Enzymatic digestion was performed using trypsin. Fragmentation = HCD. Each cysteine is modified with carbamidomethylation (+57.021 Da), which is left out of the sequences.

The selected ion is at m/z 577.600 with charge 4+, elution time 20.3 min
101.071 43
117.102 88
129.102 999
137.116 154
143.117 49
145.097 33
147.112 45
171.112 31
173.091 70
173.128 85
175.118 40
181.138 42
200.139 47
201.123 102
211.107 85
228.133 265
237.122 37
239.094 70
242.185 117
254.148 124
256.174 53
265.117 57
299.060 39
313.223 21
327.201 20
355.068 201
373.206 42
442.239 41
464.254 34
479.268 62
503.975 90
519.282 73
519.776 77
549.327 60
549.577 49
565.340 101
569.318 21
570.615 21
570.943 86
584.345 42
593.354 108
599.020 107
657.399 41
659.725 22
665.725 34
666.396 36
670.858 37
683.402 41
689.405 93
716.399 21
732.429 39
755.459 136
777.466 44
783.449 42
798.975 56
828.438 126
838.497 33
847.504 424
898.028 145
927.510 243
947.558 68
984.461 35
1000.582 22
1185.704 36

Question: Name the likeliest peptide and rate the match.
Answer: LKATVTPSPVKGKGKVGRPTASK (secure, 99%)

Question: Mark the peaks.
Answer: y1-H2O at 129.102, y1 at 147.112, b2 at 242.185, b3 at 313.223, int ATVT at 373.206, y15^3 at 503.975, y22^4 at 549.327, y22^4 isotope at 549.577, y17^3 at 565.340, y12-H2O^2 at 584.345, y12^2 at 593.354, y18^3 at 599.020, y13^2 at 657.399, y20^3 at 665.725, y21^3 at 689.405, y7 at 716.399, y15^2 at 755.459, y16^2 at 798.975, y17-H2O^2 at 838.497, y17^2 at 847.504, y18^2 at 898.028, y19^2 at 947.558, y10 at 1000.582, y12 at 1185.704